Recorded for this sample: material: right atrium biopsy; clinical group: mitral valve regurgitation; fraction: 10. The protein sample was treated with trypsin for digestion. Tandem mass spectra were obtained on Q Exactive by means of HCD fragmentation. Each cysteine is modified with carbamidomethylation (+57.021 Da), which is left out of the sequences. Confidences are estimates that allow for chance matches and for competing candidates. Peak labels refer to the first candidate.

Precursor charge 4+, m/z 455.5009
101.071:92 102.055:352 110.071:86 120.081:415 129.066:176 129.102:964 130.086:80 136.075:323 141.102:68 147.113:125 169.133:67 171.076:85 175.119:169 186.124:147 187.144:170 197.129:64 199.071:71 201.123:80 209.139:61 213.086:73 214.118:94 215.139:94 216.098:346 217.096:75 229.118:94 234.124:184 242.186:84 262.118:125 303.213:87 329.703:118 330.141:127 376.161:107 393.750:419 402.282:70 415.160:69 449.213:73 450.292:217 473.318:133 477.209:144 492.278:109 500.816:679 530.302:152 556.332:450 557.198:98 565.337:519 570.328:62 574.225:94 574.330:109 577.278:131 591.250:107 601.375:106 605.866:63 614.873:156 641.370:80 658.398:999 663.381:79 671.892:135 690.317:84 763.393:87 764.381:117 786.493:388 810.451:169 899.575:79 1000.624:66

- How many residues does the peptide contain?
  16 residues in total.

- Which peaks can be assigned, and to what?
    147.113 y1 +K
  303.213 y2 +R
  402.282 y3 +V
  473.318 y4 +A
  601.375 y5 +Q
  658.398 y6 +G
  329.703 y6²⁺
  786.493 y7 +K
  393.750 y7²⁺
  899.575 y8 +L
  450.292 y8²⁺
  1000.624 y9 +T
  500.816 y9²⁺
  565.337 y10²⁺ +E
  614.873 y11²⁺ +V
  671.892 y12²⁺ +N
  216.098 b2 +TN
  330.141 b3 +N
  477.209 b4 +F
  591.250 b5 +N
  690.317 b6 +V
  129.102 y1-H2O
  130.086 y1-NH3
  641.370 y6-NH3
  556.332 y10-H2O²⁺
  605.866 y11-H2O²⁺
  663.381 y12-NH3²⁺
  199.071 b2-NH3
  574.225 b5-NH3
  449.213 a4
  186.124 int(KG)
  187.144 int(TL-CO)
  197.129 int(TL-H2O)
  201.123 int(VE-CO)
  214.118 int(NV)
  215.139 int(TL)
  229.118 int(VE)
  234.124 int(NF-CO)
  242.186 int(LK)
  262.118 int(NF)
  376.161 int(NNF)
  101.071 Imm-Q
  102.055 Imm-E
  120.081 Imm-F

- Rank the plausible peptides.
  TNNFNVETLKGQAVRK
Conf.: high

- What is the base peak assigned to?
  m/z 658.398 = y6; the last 6 residues (GQAVRK), charge 1+.

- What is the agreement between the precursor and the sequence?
  Theoretical m/z = 455.5010, thus error = -0.2 ppm.